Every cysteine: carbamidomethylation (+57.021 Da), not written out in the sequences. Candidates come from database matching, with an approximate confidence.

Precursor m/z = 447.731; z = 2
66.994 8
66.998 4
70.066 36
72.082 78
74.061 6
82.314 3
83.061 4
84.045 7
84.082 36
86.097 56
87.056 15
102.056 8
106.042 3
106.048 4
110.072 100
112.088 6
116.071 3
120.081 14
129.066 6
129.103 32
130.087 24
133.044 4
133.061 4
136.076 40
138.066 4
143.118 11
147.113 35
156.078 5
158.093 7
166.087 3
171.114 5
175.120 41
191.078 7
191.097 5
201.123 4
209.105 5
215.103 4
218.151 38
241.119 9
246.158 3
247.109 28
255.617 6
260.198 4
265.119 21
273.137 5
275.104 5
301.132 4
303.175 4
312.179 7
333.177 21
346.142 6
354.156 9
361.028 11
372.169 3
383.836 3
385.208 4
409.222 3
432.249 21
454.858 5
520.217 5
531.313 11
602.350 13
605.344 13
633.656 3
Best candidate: EYAVVDAK, probability 99%
Mods: none
Molecular formula: C40H63N9O14
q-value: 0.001
Source protein: NADP-dependent oxidoreductase YfmJ (yfmJ3, A0ABY3Z913)
Position in protein: 104-111
Species: Streptomyces rimosus
Identified fragments:
* 72.082 = imm. V
* 84.045 = imm. E-H2O
* 84.082 = imm. K-NH3
* 102.056 = a1
* 129.103 = y1-H2O
* 130.087 = y1-NH3
* 136.076 = imm. Y
* 147.113 = y1
* 201.123 = y2-NH3
* 218.151 = y2
* 265.119 = a2
* 275.104 = b2-H2O
* 333.177 = y3
* 346.142 = b3-H2O
* 385.208 = internal AVVD
* 432.249 = y4
* 531.313 = y5
* 602.350 = y6

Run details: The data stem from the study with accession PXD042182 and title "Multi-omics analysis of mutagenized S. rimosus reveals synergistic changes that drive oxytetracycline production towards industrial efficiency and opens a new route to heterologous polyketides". The origin of the sample is Streptomyces rimosus subsp. rimosus. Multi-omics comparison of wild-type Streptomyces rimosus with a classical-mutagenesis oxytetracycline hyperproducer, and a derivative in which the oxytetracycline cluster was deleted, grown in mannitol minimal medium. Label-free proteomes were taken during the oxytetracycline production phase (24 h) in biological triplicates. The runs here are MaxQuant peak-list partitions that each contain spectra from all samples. Sample details: material: cells. Protein digestion was performed with trypsin. Instrument: Q Exactive HF. Fragment peaks have been charge-reduced to 1+ wherever their charge could be determined.